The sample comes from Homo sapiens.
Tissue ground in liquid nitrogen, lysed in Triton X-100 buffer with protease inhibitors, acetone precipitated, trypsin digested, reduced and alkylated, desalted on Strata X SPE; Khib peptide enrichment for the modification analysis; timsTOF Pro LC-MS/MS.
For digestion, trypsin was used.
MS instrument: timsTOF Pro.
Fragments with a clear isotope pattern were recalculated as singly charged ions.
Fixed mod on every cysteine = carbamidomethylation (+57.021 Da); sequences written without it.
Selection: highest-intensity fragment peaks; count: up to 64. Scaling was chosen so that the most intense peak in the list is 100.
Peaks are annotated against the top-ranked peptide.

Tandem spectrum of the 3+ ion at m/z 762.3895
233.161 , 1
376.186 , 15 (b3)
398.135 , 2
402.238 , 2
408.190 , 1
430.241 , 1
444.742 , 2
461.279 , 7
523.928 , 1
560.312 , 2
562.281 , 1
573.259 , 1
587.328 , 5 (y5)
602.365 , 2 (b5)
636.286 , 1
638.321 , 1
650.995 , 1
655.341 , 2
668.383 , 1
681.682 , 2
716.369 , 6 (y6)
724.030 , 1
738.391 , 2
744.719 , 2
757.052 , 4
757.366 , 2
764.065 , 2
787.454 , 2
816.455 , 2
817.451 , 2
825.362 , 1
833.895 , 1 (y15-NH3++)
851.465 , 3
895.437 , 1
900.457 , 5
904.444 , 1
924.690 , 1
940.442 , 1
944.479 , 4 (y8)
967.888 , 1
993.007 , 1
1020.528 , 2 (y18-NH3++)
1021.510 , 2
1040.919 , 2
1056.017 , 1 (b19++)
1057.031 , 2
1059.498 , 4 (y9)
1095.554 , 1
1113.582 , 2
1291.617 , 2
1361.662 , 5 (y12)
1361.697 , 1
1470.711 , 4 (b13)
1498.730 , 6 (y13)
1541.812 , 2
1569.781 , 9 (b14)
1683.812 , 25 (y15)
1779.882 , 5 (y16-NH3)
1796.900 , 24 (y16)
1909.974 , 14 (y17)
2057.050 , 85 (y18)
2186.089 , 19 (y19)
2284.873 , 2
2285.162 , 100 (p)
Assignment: VEFLLNAHSSKDEVQ[Deamidated]NAVQR
Match probability: 95%
Other candidates: -
Modifications: deamidation on Q15 | Calculated monoisotopic mass: 2284.1448 Da | Precursor mass error: +0.8 ppm | Matched intensity: 80% | Bond coverage: 13 of 19 | Residues whose order the peaks leave open: N6-A7, S9-K11, N16-Q19